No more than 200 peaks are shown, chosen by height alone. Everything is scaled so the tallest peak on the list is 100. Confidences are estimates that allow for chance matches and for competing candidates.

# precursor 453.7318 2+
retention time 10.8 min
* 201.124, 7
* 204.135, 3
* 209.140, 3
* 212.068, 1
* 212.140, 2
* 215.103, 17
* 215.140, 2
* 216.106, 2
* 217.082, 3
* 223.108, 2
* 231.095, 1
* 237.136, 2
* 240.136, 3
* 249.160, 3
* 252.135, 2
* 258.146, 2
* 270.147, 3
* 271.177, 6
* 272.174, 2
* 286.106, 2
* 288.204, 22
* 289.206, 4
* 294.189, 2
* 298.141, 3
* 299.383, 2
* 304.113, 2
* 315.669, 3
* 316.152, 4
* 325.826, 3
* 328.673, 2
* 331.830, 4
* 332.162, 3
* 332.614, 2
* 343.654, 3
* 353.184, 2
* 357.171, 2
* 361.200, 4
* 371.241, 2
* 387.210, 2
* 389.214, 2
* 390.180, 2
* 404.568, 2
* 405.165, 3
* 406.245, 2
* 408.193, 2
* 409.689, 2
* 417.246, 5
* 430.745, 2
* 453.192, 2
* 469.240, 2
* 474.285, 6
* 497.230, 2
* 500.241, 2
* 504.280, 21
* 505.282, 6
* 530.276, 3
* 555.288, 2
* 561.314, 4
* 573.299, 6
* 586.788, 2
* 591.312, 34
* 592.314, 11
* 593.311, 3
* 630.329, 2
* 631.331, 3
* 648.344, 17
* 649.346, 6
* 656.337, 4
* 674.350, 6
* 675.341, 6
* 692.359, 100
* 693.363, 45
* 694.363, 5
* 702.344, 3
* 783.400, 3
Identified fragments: 288.204 y2+ +LR, 417.246 y3+ +E, 504.280 y4+ +S, 591.312 y5+ +S, 692.359 y6+ +T, 215.103 b2+ +DV, 316.152 b3+ +T, 271.177 y2-NH3+, 573.299 y5-H2O+, 674.350 y6-H2O+, 387.210 y7-H2O++, 298.141 b3-H2O+, 201.124 internal-VT, 217.082 internal-SE, 286.106 internal-SSE-H2O, 304.113 internal-SSE, 405.165 internal-TSSE, 216.106 b2+ iso1, 289.206 y2+ iso1, 505.282 y4+ iso1, 592.314 y5+ iso1, 593.311 y5+ iso2, 693.363 y6+ iso1, 694.363 y6+ iso2
Candidate: DVTSSELR
Chance of being right: 99%
Mods: none | Calculated monoisotopic mass: 905.4454 Da | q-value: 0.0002 | Protein: Small ribosomal subunit protein eS1 (Rps3A, A0A3G1T1D4) | Species: Galleria mellonella | Precursor neutral mass: 905.449 Da | Order taken from the database: D1-V2, L7-R8

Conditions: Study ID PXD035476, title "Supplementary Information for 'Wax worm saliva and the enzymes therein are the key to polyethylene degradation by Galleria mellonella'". Sample origin: Galleria mellonella. Conditions of this sample: material: saliva; time: larva; medium: beeswax. Protein cleavage by trypsin. Measured on Q Exactive HF.